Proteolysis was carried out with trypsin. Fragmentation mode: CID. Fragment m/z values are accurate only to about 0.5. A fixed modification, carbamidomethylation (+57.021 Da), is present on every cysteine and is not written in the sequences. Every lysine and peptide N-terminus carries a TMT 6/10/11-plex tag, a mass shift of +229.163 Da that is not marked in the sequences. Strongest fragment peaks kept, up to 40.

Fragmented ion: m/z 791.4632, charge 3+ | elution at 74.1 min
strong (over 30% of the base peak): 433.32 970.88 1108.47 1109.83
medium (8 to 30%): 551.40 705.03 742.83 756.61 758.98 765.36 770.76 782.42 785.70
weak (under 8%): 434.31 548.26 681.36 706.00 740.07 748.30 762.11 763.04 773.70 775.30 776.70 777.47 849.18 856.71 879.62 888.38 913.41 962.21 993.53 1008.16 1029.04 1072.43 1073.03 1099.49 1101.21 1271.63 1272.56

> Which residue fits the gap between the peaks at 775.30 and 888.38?
Taking the difference yields 113.08, in agreement with leucine or isoleucine (L/I), residue mass 113.08.

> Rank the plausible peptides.
#1 SANICIGRPVLLTSLDGK, 0.99

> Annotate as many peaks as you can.
y2 433.32
y2 isotope 434.31
y3 548.26
b8++ 551.40
y12++ 742.83
y5 748.30
b5 775.30
precursor-H2O+++ 785.70
y6 849.18
y14++ 879.62
b6 888.38
b16++ 970.88
y10 1271.63
y10 isotope 1272.56

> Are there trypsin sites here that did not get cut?
None.